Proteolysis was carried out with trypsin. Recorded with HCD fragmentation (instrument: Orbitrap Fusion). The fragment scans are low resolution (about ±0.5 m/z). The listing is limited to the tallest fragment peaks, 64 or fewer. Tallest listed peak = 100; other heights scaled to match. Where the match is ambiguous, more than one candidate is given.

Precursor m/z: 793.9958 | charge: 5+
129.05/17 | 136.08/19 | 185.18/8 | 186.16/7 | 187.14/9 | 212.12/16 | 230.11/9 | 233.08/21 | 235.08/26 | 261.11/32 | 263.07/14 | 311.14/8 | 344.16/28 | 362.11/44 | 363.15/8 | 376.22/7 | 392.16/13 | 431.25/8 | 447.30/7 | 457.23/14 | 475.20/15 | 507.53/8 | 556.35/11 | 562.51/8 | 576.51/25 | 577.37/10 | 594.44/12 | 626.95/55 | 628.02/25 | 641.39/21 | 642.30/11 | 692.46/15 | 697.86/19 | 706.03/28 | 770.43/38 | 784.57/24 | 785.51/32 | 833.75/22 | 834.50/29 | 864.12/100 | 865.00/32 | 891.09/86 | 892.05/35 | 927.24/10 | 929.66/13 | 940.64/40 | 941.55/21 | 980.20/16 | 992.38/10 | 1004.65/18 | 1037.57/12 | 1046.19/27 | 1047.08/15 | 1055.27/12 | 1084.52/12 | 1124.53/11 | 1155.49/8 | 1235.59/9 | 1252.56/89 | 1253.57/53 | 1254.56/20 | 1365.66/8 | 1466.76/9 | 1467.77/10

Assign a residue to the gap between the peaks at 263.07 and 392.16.
The match is glutamate (E): gap 129.09, residue mass 129.04.

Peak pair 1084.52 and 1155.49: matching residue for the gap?
The peaks are 70.97 apart, matching alanine (A) with residue mass 71.04.

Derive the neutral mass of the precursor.
That works out to 3964.943 Da: (m/z − 1.00728) × 5.

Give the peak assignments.
261.11 = y2 +NK | 376.22 = y3 +D | 1084.52 = y9 | 1155.49 = y10 +A | 1252.56 = y11 +P | 626.95 = y11^2 | 1365.66 = y12 +L | 1466.76 = y13 +T | 864.12 = y15^2 +PY | 929.66 = y16^2 +M | 980.20 = y17^2 +T | 263.07 = b2 +YV | 392.16 = b3 +E | 641.39 = b11^2 | 706.03 = b12^2 +E | 891.09 = b15^2 +QQN | 940.64 = b16^2 +V | 1004.65 = b17^2 +Q | 1055.27 = b18^2 +T | 129.05 = y1-18 | 1046.19 = b18-18^2 | 235.08 = a2 | 1124.53 = a10 | 1235.59 = y11-17 or y32^3 | 136.08 = Imm-Y | 1253.57 = y11+i | 1467.77 = y13+i

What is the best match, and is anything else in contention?
YVEVHRPLSAEEQQNVQTMPYTLPAGFTQFKDNK
Reliability: 99%

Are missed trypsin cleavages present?
The number of missed sites is 1: after K31.